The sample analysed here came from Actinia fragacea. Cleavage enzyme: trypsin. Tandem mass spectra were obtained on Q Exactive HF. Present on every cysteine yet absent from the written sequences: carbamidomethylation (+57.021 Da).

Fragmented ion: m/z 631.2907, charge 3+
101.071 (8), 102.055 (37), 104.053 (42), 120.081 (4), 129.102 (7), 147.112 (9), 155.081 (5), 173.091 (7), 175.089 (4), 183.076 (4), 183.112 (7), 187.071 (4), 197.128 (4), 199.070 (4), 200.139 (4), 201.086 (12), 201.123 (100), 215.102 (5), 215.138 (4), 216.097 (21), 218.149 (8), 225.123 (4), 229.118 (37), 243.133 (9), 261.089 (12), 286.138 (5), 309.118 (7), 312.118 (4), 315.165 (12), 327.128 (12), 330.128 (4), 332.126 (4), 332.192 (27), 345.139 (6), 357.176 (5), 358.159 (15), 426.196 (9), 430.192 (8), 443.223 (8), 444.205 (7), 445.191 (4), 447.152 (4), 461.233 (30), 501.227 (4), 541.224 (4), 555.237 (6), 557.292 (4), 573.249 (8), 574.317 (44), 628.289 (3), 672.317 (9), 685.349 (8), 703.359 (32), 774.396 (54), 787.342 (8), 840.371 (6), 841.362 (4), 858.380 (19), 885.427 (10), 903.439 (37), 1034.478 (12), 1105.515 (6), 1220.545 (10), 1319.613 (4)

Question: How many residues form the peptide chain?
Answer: Residue count: 17.

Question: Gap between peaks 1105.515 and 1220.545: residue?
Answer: The interval measures 115.030 and matches aspartate (D), residue mass 115.027.

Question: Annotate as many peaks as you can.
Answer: 101.07 imm(Q); 102.06 imm(E); 104.05 imm(M); 129.10 y1-H2O; 147.11 y1; 173.09 int EA-CO; 183.08 int EA-H2O; 187.07 int DA; 200.14 y2-H2O; 201.09 int EA; 201.12 a2; 215.10 int VD; 215.14 int LE-CO; 216.10 int SQ; 218.15 y2; 225.12 int LE-H2O; 229.12 b2; 243.13 int LE; 261.09 int ME; 286.14 int VDA; 312.12 int EAE-H2O; 315.17 y3-NH3; 327.13 int ESQ-H2O; 330.13 int EAE; 332.13 int AME; 332.19 y3; 345.14 int ESQ; 357.18 int LEN; 358.16 b3; 430.19 int SQVD; 443.22 y4-H2O; 444.21 y4-NH3; 445.19 b4; 447.15 int DAME; 461.23 y4; 555.24 b5-H2O; 557.29 y5-NH3; 573.25 b5; 574.32 y5; 672.32 b6; 685.35 y6-H2O; 703.36 y6; 774.40 y7; 787.34 b7; 840.37 b8-H2O; 841.36 b8-NH3; 858.38 b8; 885.43 y8-H2O; 903.44 y8; 1034.48 y9; 1105.52 y10; 1220.55 y11; 1319.61 y12

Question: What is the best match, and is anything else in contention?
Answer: DLESQVDAMEAELENAK - 99%

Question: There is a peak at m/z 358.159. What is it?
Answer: m/z 358.159 is b3: the first 3 residues (DLE), charge 1+.

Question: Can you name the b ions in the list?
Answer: b2, b3, b4, b5, b6, b7 and b8.